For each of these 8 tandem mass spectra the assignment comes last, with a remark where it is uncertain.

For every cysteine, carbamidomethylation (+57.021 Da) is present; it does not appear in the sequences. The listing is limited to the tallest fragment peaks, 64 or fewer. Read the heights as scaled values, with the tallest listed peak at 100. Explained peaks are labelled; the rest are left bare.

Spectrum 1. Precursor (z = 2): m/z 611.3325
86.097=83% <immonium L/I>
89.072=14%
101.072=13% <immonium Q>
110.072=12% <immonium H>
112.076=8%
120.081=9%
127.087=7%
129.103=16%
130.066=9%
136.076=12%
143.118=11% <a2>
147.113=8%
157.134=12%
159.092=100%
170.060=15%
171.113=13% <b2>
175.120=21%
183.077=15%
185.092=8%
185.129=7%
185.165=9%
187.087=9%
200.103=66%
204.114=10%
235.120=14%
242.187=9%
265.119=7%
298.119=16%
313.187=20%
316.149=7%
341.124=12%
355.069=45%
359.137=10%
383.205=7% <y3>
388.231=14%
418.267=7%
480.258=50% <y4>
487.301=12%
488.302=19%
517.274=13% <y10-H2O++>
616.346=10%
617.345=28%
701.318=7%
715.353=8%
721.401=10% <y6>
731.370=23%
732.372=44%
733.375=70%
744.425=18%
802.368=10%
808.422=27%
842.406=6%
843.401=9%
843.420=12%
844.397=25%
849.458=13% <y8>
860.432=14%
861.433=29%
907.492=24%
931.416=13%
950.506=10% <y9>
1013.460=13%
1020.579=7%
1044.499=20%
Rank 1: IGTTGAIQPHIN (more likely than not)
Precursor neutral mass: 1220.650 Da

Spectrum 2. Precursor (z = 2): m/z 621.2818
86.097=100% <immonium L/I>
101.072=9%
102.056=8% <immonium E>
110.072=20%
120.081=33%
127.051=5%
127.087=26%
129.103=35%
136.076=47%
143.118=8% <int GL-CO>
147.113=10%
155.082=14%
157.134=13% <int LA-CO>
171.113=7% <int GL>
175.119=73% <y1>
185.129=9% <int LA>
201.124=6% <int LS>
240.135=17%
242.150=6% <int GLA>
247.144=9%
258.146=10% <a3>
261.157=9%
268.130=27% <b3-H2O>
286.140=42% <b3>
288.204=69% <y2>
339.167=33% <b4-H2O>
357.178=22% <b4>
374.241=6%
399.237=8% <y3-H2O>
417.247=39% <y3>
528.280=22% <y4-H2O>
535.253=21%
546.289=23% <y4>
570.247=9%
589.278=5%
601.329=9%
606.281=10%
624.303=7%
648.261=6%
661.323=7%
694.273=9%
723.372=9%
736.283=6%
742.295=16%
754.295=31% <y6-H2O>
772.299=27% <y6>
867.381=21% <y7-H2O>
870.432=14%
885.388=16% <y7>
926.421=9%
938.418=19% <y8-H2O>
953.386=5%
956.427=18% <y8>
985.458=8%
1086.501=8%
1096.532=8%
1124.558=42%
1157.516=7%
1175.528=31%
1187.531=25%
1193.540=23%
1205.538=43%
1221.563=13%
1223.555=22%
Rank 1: DGLALSDEEIR, carrying an aluminium ion in place of three protons (+23.958 Da) at an undetermined site (highly likely)
Precursor neutral mass: 1240.549 Da

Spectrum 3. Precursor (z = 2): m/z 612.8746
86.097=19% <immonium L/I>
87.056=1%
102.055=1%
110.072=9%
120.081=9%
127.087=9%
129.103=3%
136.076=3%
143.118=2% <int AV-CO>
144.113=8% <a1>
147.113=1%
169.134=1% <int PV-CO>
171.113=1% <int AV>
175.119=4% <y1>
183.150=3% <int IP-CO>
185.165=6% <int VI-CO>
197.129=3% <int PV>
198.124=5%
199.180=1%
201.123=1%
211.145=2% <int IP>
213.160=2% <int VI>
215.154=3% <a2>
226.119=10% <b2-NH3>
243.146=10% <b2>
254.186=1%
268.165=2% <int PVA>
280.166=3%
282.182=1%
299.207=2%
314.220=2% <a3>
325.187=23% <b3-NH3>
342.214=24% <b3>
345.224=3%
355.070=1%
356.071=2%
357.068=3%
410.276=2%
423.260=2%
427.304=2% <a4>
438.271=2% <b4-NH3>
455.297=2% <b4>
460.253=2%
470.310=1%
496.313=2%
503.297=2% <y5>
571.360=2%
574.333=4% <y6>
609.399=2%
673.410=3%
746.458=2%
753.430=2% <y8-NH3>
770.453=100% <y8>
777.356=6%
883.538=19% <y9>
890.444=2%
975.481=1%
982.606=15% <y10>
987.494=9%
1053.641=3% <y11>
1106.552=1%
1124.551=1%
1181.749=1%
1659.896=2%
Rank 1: K[+43.0058]AVIPVAGLGTR (more likely than not); else [+43.0058]-KAVIPVAGLGTR (less likely)
Precursor neutral mass: 1223.735 Da

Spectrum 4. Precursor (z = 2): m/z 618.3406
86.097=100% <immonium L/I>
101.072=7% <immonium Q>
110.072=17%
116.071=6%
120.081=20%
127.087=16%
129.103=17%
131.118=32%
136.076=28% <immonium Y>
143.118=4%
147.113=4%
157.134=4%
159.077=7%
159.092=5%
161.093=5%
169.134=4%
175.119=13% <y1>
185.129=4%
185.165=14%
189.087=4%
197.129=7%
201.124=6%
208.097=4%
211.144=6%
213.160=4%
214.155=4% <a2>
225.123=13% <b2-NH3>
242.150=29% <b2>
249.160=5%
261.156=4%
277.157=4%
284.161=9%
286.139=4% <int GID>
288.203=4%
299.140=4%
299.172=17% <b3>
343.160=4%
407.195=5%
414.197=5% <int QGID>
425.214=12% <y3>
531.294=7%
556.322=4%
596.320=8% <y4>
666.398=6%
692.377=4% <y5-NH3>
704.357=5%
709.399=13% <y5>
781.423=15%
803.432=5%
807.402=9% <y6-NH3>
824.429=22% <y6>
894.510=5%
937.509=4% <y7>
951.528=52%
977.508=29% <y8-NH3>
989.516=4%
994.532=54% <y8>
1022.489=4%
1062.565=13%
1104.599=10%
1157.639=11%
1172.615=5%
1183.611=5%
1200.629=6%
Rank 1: LQGIDLK[+43.0058]SYR (highly likely)
Mods: carbamylation on K7
Chemical formula: C54H90N16O17
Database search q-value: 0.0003
Precursor neutral mass: 1234.667 Da

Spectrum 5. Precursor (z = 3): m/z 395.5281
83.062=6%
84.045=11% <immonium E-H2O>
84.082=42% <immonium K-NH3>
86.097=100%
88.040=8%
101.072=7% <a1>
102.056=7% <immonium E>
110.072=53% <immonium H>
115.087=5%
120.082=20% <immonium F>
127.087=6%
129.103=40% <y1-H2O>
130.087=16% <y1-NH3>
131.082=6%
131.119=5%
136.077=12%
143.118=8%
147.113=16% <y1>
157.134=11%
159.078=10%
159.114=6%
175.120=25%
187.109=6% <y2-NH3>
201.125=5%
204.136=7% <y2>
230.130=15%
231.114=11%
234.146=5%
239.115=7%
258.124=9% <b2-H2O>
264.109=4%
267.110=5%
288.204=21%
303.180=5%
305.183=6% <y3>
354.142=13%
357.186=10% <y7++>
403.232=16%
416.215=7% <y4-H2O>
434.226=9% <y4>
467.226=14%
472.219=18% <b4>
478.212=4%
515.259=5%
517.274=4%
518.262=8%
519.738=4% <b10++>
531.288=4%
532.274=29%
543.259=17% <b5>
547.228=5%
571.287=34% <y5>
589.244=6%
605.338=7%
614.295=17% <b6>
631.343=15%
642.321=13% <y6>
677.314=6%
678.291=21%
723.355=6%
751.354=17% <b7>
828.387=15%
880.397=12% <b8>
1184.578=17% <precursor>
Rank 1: QFVD[-18.0106]AAHETGK (about even)
Precursor neutral mass: 1183.562 Da

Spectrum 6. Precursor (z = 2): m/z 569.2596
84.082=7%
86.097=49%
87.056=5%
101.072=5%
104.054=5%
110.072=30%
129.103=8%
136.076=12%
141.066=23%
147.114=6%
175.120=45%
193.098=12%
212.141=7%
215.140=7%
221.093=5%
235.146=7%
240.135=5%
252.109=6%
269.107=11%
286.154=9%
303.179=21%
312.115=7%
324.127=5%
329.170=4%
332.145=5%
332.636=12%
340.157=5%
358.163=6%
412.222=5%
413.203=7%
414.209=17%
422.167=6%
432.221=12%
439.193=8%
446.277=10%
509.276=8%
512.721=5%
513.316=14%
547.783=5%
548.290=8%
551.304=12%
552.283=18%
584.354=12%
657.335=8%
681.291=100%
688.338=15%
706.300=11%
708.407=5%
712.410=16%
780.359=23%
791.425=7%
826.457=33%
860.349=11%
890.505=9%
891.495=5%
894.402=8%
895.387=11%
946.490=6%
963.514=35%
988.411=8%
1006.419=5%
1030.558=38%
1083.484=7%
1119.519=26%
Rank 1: unassigned
Precursor neutral mass: 1136.505 Da

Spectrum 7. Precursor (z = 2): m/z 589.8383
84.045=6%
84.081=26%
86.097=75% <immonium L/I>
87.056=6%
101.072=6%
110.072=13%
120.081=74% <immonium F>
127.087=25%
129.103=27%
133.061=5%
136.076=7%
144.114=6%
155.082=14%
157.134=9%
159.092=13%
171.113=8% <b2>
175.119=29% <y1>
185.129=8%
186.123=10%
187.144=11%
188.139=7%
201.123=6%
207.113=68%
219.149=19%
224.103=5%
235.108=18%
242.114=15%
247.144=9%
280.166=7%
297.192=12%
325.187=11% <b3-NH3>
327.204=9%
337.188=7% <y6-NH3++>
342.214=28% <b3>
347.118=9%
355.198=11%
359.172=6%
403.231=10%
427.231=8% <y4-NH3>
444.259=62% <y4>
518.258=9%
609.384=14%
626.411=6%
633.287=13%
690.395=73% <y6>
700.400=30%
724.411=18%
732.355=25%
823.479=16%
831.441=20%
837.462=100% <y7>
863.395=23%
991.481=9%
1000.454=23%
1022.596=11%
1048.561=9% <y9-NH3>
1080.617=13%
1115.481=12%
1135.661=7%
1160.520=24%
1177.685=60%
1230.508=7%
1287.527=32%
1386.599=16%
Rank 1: LGK[+43.0058]FVFPTAR (highly likely)
Mods: carbamylation on K3
Chemical formula: C56H87N15O13
Precursor neutral mass: 1177.662 Da

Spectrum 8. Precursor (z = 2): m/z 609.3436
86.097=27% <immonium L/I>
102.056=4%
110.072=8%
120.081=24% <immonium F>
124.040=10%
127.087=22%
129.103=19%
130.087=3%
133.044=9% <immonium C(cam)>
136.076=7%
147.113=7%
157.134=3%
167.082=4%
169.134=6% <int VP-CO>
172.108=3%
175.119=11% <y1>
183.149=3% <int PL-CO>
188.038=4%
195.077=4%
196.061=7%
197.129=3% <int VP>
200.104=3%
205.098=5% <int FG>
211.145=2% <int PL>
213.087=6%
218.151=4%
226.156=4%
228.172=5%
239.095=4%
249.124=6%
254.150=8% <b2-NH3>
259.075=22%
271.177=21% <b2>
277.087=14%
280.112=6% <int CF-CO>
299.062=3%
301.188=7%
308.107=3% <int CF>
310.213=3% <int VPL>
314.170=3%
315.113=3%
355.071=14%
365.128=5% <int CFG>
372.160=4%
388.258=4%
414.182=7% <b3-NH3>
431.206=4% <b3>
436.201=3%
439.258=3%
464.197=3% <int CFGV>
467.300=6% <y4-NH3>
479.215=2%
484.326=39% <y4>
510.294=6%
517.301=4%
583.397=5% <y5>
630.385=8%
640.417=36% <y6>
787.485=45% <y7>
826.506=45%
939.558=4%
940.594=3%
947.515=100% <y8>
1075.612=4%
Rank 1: VK[+43.0058]CFGVPLVR (more likely than not); else [+43.0058]-VKCFGVPLVR (less likely)
Precursor neutral mass: 1216.673 Da

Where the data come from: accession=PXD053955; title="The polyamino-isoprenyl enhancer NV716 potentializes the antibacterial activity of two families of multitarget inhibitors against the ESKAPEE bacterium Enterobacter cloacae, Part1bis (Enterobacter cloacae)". The biological source of the sample is Enterobacter cloacae. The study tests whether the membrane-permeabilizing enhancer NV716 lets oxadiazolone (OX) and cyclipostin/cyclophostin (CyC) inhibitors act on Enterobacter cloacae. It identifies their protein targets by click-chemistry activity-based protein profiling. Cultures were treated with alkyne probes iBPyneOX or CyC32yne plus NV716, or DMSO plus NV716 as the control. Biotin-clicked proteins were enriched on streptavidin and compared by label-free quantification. Cleaved with trypsin. Analysis was carried out on Q Exactive Plus. Multiply charged fragments may be listed at their singly charged m/z, since the data were charge-deconvoluted.